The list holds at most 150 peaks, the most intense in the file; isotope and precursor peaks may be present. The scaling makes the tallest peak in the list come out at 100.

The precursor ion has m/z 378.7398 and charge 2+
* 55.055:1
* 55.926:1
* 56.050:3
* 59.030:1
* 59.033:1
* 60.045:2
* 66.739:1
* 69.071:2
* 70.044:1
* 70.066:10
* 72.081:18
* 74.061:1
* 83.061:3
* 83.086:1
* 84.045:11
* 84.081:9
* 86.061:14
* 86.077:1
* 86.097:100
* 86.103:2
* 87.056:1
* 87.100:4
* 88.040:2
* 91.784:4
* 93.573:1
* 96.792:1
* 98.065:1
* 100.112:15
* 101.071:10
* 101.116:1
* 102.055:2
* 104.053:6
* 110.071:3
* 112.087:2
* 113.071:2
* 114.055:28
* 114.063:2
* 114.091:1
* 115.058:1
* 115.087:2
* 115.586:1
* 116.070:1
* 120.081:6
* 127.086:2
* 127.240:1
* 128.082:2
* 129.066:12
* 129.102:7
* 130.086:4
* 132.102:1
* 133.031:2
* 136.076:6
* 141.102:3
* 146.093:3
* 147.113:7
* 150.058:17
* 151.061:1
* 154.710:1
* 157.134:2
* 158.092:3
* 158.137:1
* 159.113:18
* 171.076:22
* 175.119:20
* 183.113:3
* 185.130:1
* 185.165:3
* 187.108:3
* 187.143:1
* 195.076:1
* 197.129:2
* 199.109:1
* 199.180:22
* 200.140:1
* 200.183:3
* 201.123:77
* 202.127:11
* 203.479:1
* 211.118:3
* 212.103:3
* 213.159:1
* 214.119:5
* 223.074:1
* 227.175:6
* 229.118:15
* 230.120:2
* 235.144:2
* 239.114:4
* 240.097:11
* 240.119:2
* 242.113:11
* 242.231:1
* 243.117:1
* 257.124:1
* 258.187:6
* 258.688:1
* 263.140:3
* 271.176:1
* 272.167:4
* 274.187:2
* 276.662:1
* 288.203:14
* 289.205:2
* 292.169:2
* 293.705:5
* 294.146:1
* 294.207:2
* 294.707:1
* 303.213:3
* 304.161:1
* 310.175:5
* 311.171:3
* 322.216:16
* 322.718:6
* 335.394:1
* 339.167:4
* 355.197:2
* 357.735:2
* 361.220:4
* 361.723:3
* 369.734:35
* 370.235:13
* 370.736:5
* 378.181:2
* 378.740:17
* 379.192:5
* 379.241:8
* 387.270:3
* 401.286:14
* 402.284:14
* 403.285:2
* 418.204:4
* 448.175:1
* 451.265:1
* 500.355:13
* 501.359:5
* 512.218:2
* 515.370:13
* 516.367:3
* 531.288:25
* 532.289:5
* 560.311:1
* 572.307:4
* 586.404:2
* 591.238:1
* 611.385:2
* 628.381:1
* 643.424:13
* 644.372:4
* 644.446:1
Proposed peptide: (+42.01)-AGALVRK
Confidence: very strong, 99%
Modified residues: acetylation on the N-terminus
Formula: C33H61N11O9
Calculated mass: 755.4654 Da
Error: -0.4 ppm
Share of listed intensity explained: 43%
Cleavages seen: 6 of 6
Protein match: Mitochondrial pyruvate carrier 1 (Mpc1, P63030)
Observed mass: 755.465 Da
Residues the ladder does not order: none
Labelled peaks:
y1: 147.113
y2: 303.213
y3: 402.284
y4: 515.370
y4(2+): 258.187
y5: 586.404
y5(2+): 293.705
y6: 643.424
y6(2+): 322.216
b1: 114.055
b2: 171.076
b3: 242.113
b4: 355.197
y1-H2O: 129.102
y1-NH3: 130.086
a1: 86.061
a3: 214.119
p-H2O(2+): 369.734
p(2+): 378.740
Imm-V: 72.081
Imm-K-NH3: 84.081
Imm-L/I: 86.097
Imm-R-NH3: 112.087
Imm-L/I M+1: 87.100
b1 M+1: 115.058
b3 M+1: 243.117
y4(2+) M+1: 258.688
y5(2+) M+1: 294.207
y5(2+) M+2: 294.707
y6(2+) M+1: 322.718
p-H2O(2+) M+1: 370.235
p-H2O(2+) M+2: 370.736
p(2+) M+1: 379.241
y3 M+1: 403.285

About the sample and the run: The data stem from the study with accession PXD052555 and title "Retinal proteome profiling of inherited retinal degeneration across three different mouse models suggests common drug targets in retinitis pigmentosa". The analysed material came from Mus musculus. Conditions of this sample: material: retina; genotype: Pde6b rd10 homozygous; health: retinitis pigmentosa model; time: postnatal day 38; setting: dark rearing to postnatal day 28, then cyclic light rearing for 9 days; sex: male. The peptides come from proteins digested with trypsin. How were the spectra acquired? On Q Exactive, using HCD.